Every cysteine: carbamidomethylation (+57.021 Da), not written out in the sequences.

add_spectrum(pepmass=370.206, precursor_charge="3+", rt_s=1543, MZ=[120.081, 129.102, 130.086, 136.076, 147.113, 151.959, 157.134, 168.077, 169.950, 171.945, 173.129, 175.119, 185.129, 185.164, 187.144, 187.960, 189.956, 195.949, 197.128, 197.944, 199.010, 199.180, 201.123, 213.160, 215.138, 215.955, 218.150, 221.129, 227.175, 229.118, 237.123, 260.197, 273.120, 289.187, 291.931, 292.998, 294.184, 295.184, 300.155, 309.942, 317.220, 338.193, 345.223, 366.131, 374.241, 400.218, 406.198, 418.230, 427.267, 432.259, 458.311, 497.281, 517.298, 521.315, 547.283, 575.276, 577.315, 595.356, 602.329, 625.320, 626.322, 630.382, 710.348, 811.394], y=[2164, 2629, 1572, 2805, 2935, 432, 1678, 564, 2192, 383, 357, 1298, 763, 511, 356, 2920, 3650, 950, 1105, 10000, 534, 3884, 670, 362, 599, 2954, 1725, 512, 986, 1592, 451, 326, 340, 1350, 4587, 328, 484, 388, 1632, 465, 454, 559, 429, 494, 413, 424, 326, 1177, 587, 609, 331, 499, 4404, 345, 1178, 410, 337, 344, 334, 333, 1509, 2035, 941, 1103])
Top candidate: IALTYDKER (very likely, 90%)
Theoretical neutral mass: 1107.5924 Da | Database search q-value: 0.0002 | Neutral mass: 1107.596 Da | Residues the ladder does not order: I1-A2, K7-E8
Explained peaks:
  175.119 y1
  432.259 y3
  547.283 y4
  710.348 y5
  811.394 y6
  406.198 y6^2
  185.129 b2
  157.134 a2
  136.076 immonium Y

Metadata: Experimental condition: organism: Metallosphaera javensis; material: whole cells; treatment: none (host monoculture). Proteins were proteolysed with trypsin. Acquisition details: instrument Orbitrap Exploris 480, fragmentation HCD.